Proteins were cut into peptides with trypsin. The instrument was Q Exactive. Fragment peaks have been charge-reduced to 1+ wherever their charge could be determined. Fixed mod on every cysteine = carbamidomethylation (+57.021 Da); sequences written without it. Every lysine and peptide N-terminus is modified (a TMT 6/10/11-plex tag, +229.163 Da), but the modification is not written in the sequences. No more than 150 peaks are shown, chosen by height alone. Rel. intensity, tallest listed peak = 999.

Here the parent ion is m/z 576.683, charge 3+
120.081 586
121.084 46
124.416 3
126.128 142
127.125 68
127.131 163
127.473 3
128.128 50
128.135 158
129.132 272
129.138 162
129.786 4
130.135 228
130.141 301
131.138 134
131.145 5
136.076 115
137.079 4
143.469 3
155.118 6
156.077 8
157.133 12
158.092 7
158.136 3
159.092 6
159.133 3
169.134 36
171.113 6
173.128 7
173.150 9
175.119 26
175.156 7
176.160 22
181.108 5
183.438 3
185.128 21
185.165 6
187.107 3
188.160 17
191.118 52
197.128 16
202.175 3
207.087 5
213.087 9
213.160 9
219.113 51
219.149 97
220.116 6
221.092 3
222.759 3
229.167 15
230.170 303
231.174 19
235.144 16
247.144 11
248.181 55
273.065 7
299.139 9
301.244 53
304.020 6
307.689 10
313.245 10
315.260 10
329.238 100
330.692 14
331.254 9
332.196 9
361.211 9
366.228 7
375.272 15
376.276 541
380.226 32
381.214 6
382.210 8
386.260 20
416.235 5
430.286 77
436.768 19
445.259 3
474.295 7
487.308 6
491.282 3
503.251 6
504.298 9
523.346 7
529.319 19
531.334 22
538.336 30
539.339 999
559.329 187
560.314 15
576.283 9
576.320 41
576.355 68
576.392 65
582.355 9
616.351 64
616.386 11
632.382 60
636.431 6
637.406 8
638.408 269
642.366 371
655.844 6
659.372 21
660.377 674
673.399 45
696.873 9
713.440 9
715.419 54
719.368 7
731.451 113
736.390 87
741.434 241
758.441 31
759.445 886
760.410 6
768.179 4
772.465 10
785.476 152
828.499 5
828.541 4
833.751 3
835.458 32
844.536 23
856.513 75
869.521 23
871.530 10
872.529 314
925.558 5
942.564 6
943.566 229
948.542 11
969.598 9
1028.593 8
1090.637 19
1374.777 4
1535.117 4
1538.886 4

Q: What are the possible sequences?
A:
1) VTETVLAFVYK | near certain, 99%

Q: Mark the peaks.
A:
| m/z | ion |
|---|---|
| 376.28 | y1 +K |
| 539.34 | y2 +Y |
| 638.41 | y3 +V |
| 785.48 | y4 +F |
| 856.51 | y5 +A |
| 969.60 | y6 +L |
| 329.24 | b1 +V |
| 430.29 | b2 +T |
| 559.33 | b3 +E |
| 660.38 | b4 +T |
| 759.45 | b5 +V |
| 872.53 | b6 +L |
| 943.57 | b7 +A |
| 1090.64 | b8 +F |
| 642.37 | b4-H2O |
| 741.43 | b5-H2O |
| 925.56 | b7-H2O |
| 301.24 | a1 |
| 531.33 | a3 |
| 632.38 | a4 |
| 731.45 | a5 |
| 844.54 | a6 |
| 157.13 | int(LA-CO) |
| 185.13 | int(LA) |
| 185.17 | int(VL-CO) |
| 191.12 | int(AF-CO) |
| 213.16 | int(VL) |
| 219.11 | int(AF) |
| 219.15 | int(FV-CO) |
| 247.14 | int(FV) |
| 332.20 | int(LAF) |
| 120.08 | imm F |
| 136.08 | imm Y |
| 230.17 | cleaved tag |
| 126.13 | tag reporter |
| 127.13 | tag reporter |
| 127.13 | tag reporter |
| 128.13 | tag reporter |
| 128.14 | tag reporter |
| 129.13 | tag reporter |
| 129.14 | tag reporter |
| 130.14 | tag reporter |
| 130.14 | tag reporter |
| 131.14 | tag reporter |
| 131.15 | tag reporter |
| 121.08 | imm F 13C |
| 137.08 | imm Y 13C |
| 158.14 | int(LA-CO) 13C |
| 220.12 | int(AF) 13C |
| 231.17 | cleaved tag 13C |

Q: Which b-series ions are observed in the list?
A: b1, b2, b3, b4, b5, b6, b7 and b8.

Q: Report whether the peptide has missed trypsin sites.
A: None were missed.